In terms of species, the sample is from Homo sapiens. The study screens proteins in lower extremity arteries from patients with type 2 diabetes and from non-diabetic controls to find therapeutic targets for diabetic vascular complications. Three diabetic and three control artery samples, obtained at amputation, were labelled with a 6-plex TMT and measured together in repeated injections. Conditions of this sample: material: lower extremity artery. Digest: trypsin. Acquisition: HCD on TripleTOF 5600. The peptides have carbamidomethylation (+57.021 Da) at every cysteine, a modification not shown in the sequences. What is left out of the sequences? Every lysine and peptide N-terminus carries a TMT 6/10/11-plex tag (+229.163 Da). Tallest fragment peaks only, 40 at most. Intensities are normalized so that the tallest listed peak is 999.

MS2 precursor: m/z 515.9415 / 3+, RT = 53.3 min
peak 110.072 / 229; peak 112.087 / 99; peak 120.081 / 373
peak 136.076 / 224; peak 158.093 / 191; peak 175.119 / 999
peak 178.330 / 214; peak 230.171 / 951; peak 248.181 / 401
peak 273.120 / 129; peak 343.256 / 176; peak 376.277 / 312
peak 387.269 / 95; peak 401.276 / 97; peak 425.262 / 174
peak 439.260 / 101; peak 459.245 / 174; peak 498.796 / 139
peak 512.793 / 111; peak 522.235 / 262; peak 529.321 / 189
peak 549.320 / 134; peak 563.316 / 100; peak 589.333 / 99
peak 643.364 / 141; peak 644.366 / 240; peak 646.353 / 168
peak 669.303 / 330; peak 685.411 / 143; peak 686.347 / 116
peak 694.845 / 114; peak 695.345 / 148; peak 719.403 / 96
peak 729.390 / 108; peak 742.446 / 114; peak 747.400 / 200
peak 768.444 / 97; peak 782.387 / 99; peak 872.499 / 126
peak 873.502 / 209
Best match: GRYGTLFTMDR
Reliability: 0.99
Molecular formula: C65[13C]4H109N18[15N]O19S
Theoretical neutral mass: 1544.7972 Da
Explained intensity: 54%
Backbone bonds with an ion: 5 of 10
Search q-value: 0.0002
From protein: Transforming growth factor-beta-induced protein ig-h3 (TGFBI, Q15582)
Organism: Homo sapiens
Order taken from the database: G1-T5, M9-D10
Assignments:
Imm-R-NH3	112.087
Imm-F	120.081
Imm-Y	136.076
y1-NH3	158.093
y1	175.119
whole tag	230.171
y2-NH3	273.120
b6++	439.260
b7++	512.793
y4	522.235
b8++	563.316
b3-NH3	589.333
b4-NH3	646.353
y5	669.303
b10++	686.347
b5-NH3	747.400
y6	782.387